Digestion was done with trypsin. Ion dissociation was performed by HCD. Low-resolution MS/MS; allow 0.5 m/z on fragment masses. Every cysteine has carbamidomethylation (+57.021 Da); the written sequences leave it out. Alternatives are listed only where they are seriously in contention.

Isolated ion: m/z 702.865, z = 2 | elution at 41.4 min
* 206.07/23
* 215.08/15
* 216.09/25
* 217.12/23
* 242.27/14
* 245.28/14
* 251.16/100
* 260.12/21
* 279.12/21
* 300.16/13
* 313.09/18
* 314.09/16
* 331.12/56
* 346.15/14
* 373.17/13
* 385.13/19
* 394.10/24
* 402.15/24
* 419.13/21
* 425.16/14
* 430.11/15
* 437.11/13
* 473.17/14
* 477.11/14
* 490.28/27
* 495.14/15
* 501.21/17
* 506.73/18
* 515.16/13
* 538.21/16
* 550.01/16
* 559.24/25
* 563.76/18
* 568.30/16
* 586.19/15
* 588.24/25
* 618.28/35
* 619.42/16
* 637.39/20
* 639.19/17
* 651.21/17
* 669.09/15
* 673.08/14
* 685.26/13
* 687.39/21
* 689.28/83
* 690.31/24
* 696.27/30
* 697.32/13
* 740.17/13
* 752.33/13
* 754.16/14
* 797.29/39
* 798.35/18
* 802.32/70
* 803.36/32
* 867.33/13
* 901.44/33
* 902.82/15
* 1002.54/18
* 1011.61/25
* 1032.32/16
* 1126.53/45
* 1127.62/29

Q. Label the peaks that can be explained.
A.
251.16,a2+
260.12,y2+
279.12,b2+
373.17,y3+
394.10,b3+
477.11,b4-H2O+
495.14,b4+
559.24,y5+
563.76,y10++
637.39,y11++
696.27,y6+
697.32,y6+ isotope
797.29,y7+
798.35,y7+ isotope
1011.61,y9+
1032.32,b9+
1126.53,y10+
1127.62,y10+ isotope

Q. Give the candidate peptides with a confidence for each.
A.
1) MFDTLTHGELLK (almost certain, 99%)